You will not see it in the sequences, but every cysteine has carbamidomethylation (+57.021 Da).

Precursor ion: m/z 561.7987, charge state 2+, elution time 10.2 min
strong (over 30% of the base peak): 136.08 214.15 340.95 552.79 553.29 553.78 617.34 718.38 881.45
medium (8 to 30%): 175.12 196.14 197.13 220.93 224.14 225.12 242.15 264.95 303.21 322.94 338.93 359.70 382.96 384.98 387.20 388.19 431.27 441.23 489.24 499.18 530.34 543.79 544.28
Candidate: QLYTGEQKR, probability 0.99
Formula: C48H79N15O16; Calculated mass: 1121.5829 Da; Precursor mass error: -0.1 ppm; Backbone bonds with an ion: 6 of 8
Assigned peaks: 136.08 (imm. Y); 175.12 (y1); 214.15 (a2); 224.14 (b2-H2O); 225.12 (b2-NH3); 242.15 (b2); 303.21 (y2); 359.70 (y6++); 387.20 (b3-H2O); 388.19 (b3-NH3); 431.27 (y3); 441.23 (y7++); 552.79 (precursor-H2O++); 617.34 (y5); 718.38 (y6); 881.45 (y7)

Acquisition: The sample: material: biological traces on historical clothing; extract: SDS-PAGE single band, trypsin digest. Proteins were digested with trypsin. What were the spectra measured on? Orbitrap Astral.